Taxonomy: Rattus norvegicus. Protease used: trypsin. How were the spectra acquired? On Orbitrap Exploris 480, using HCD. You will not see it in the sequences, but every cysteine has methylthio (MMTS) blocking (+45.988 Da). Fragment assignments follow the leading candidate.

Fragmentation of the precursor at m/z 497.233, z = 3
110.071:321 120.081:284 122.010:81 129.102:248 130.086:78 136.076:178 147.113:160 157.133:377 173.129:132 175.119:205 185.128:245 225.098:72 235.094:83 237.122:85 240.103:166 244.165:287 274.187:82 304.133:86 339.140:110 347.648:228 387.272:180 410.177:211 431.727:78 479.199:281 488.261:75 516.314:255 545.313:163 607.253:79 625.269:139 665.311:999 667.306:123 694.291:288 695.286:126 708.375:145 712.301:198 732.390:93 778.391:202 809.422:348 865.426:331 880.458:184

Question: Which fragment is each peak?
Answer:
y(1) +R 175.119
y(2) +V 274.187
y(3) +I 387.272
y(4) +E 516.314
y(5) +C 665.311
y(6) +L 778.391
y(7) +S 865.426
b(2) +HS 225.098
b(3) +N 339.140
b(4) +A 410.177
b(6) +SQ 625.269
b(7) +S 712.301
b(5)-H2O 479.199
b(5)-H2O(2+) 240.103
b(6)-H2O 607.253
b(6)-H2O(2+) 304.133
b(7)-H2O 694.291
b(7)-H2O(2+) 347.648
immonium H 110.071

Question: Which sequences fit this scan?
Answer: HSNASQSLCEIVR
Reliability: very strong

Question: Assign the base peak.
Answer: The identity of the m/z 665.311 peak is y(5): the last 5 residues (CEIVR), charge 1+.

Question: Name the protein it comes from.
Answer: Protein phosphatase 6, regulatory subunit 3 (Ppp6r3, A0ABK0LZ23), residues 208 to 220.